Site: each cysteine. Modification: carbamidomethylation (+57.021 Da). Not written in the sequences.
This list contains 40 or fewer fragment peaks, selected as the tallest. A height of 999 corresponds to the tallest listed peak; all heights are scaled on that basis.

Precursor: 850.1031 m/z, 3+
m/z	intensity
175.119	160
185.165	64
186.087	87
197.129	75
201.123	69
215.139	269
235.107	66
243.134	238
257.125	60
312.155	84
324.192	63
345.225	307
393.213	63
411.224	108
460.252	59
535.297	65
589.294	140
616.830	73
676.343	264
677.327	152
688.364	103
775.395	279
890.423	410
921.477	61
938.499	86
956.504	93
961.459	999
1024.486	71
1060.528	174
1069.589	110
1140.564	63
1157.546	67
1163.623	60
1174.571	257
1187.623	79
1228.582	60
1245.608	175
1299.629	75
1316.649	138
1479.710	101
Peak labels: 175.119 is y1, 186.087 is int(NA), 201.123 is int(SL), 215.139 is a2, 235.107 is int(YA), 243.134 is b2, 257.125 is int(AAN), 324.192 is b3-18, 345.225 is y3, 411.224 is b4-18, 460.252 is y4, 589.294 is y5, 688.364 is y6, 775.395 is y7, 890.423 is y8, 938.499 is b10-18, 956.504 is b10, 961.459 is y9, 1060.528 is y10, 1069.589 is b11, 1157.546 is y11-17, 1174.571 is y11, 1228.582 is y12-17, 1245.608 is y12, 1299.629 is y13-17, 1316.649 is y13, 1479.710 is y14
Possible sequences:
#1 EIVSLNAGTALYAANVADSVEDGIR (confidence 99%)
Modified residues: none; Mass error: +2.3 ppm; Intensity explained: 80%; Bond coverage: 15 of 24; Species: Cupriavidus necator; Residues whose order the peaks leave open: E1-I2, V3-A10, G23-I24

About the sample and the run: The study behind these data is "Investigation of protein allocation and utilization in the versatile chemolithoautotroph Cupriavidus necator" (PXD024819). Species of origin: Cupriavidus necator H16. Conditions of this sample: strain: H16 (DSM 428); genome: GCA_000009285.2; material: whole cells; setting: chemostat steady state; medium: minimal medium, ammonium limitation (fructose carbon source); dilution rate: 0.20 per hour. Protease for the digest: trypsin. Acquired on Q Exactive HF with HCD.